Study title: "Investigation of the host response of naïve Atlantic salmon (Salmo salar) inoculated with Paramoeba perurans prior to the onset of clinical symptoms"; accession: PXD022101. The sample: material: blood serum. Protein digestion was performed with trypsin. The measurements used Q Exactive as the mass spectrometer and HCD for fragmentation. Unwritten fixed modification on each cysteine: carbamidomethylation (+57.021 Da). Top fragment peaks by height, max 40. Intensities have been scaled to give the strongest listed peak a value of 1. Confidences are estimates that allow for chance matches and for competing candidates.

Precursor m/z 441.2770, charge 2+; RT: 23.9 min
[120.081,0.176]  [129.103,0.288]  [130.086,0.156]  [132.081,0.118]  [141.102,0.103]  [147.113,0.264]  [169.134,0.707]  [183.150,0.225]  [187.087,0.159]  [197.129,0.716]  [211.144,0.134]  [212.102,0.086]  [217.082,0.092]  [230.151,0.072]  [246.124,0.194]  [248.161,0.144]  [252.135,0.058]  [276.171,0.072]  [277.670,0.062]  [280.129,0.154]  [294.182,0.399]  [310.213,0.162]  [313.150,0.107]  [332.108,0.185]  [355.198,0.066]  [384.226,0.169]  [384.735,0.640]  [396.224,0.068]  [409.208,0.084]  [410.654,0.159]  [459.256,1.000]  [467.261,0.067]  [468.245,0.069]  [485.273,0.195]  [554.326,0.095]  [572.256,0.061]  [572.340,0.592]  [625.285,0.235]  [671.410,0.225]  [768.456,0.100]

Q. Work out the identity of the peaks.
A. 147.113: y1; 248.161: y2; 459.256: y4; 572.340: y5; 671.410: y6; 768.456: y7; 384.735: y7(2+); 211.144: b2; 310.213: b3; 129.103: y1-18; 130.086: y1-17; 230.151: y2-18; 554.326: y5-18; 277.670: y5-18(2+); 183.150: a2; 169.134: PV-28 internal; 197.129: PV internal; 212.102: PN internal; 313.150: PNT internal

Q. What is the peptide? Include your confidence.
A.
- IPVIPNTK: 0.99